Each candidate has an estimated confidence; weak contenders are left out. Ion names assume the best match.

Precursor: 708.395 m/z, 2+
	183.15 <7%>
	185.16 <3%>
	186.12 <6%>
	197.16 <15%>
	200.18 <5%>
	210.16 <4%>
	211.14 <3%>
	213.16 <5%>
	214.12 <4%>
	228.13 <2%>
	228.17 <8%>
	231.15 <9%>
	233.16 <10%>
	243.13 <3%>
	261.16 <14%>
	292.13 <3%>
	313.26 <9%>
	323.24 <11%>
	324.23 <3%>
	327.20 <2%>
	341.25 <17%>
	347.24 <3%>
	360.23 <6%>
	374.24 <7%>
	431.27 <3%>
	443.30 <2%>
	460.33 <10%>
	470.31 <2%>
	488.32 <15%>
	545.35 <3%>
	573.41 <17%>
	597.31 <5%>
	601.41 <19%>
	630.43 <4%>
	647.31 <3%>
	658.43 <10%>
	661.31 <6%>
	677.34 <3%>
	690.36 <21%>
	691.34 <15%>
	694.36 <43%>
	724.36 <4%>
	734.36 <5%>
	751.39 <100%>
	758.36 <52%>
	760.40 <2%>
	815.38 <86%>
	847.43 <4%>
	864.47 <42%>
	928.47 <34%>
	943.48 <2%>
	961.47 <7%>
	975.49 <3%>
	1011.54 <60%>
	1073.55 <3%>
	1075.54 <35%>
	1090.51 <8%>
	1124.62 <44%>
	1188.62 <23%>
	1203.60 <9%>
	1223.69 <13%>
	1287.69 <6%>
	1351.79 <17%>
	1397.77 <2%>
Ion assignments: 661.31 [y6], 758.36 [y7 +P], 815.38 [y8 +G], 928.47 [y9 +I], 1075.54 [y10 +F], 1188.62 [y11 +I], 1287.69 [y12 +V], 228.17 [b2 +KV], 341.25 [b3 +I], 488.32 [b4 +F], 601.41 [b5 +I], 658.43 [b6 +G], 597.31 [y6-64], 694.36 [y7-64], 751.39 [y8-64], 864.47 [y9-64], 1011.54 [y10-64], 1124.62 [y11-64], 1223.69 [y12-64], 210.16 [b2-18], 211.14 [b2-17], 323.24 [b3-18], 324.23 [b3-17], 470.31 [b4-18], 200.18 [a2], 313.26 [a3], 460.33 [a4], 573.41 [a5], 630.43 [a6], 360.23 [internal VIF], 374.24 [internal IFI], 431.27 [internal IFIG]
Peptide: KVIFIGPPGNAM[+15.9949]R (prob. 0.98)
Modified residues: oxidation on M12
Chemical formula: C64H106N18O16S
Monoisotopic mass: 1414.7755 Da
Intensity explained: 78%
Cleavages seen: 7 of 12
Source protein: Acetyl-CoA carboxylase (ACC1, Q00955)
Species: Saccharomyces cerevisiae
Neutral mass: 1414.775 Da
Order taken from the database: P8-R13

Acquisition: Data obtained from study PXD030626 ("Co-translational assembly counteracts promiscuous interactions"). The origin of the sample is Saccharomyces cerevisiae. Conditions of this sample: material: affinity pull-down eluate. For digestion, trypsin was used. The experiment used Orbitrap Fusion Lumos as its mass spectrometer. These are deconvoluted peaks, so an ion of higher charge, the precursor included, can appear at its 1+ m/z.